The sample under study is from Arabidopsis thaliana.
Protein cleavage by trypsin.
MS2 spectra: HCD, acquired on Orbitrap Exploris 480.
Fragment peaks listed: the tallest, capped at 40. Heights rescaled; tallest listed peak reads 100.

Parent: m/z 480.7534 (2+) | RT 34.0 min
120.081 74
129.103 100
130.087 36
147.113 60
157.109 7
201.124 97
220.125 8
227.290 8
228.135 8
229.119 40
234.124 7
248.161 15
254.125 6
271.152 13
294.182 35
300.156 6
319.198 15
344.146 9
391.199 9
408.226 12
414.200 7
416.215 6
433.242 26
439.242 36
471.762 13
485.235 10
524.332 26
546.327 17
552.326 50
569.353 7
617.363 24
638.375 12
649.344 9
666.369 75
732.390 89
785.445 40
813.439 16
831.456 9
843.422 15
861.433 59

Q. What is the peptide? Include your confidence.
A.
#1 VEDALNATK	99%

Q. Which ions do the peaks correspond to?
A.
- y1, 147.113
- y2, 248.161
- y3, 319.198
- y4, 433.242
- y5, 546.327
- y6, 617.363
- y7, 732.390
- y8, 861.433
- b2, 229.119
- b3, 344.146
- y1-H2O, 129.103
- y1-NH3, 130.087
- y4-NH3, 416.215
- y8-H2O, 843.422
- a2, 201.124
- int(LN), 228.135
- int(DAL), 300.156
- int(DALN), 414.200

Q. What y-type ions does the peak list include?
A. y1, y2, y3, y4, y5, y6, y7 and y8.

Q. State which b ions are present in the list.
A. b2 and b3.